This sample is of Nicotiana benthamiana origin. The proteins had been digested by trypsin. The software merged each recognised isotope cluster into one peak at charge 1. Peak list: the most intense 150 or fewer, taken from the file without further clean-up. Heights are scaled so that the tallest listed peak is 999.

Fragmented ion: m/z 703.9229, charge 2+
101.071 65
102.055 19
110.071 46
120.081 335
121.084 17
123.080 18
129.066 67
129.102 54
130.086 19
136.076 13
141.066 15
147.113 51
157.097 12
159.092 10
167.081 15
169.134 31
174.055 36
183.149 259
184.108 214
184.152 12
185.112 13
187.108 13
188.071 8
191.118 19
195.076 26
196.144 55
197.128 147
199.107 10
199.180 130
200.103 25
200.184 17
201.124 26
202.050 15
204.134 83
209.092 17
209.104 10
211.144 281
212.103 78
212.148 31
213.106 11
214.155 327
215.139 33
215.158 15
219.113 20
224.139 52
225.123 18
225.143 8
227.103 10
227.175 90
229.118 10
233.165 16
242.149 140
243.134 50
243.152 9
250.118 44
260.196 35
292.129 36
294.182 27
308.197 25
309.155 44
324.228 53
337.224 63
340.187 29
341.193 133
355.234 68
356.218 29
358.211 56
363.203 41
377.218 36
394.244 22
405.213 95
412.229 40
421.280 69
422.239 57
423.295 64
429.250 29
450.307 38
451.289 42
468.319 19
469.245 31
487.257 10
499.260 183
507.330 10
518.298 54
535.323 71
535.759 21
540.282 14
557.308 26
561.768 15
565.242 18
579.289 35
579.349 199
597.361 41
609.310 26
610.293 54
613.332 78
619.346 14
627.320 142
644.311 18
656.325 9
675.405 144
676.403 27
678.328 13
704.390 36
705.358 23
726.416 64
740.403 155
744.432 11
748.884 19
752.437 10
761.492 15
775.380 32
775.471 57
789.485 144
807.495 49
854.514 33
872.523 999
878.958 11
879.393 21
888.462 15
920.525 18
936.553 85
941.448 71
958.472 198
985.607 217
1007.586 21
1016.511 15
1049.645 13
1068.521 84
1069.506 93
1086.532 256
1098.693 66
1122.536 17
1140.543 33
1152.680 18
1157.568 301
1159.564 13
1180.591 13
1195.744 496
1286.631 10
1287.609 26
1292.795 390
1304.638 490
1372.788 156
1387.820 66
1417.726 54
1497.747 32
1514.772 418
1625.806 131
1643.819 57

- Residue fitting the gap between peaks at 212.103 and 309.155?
  The difference is 97.052, which corresponds to proline (P), residue mass 97.053.

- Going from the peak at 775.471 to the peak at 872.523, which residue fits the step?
  The distance between the peaks is 97.052, which fits the residue mass of proline (P), 97.053.

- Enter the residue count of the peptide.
  The peptide is 13 residues long.

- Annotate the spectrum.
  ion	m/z
y1 +K	147.11
y2 +L	260.20
y7	775.47
y8 +P	872.52
y9 +L	985.61
y10 +I	1098.69
y11 +P	1195.74
y12 +P	1292.80
b2 +NP	212.10
b3 +P	309.16
b4 +I	422.24
b5 +L	535.32
y1-H2O	129.10
y1-NH3	130.09
y8-H2O	854.51
b2-NH3	195.08
b3-NH3	292.13
b4-NH3	405.21
b5-NH3	518.30
a2	184.11
a4	394.24
a5	507.33
int PPI	308.20
int PIL	324.23
int PPIL	421.28
int PPFSAI	613.33
immonium F	120.08
immonium F M+1	121.08
a2 M+1	185.11
b2 M+1	213.11

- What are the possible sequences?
  NPPILPPFSAILK (confident, 99%)

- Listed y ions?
  y1, y2, y7, y8, y9, y10, y11 and y12.

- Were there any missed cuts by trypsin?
  Zero missed sites.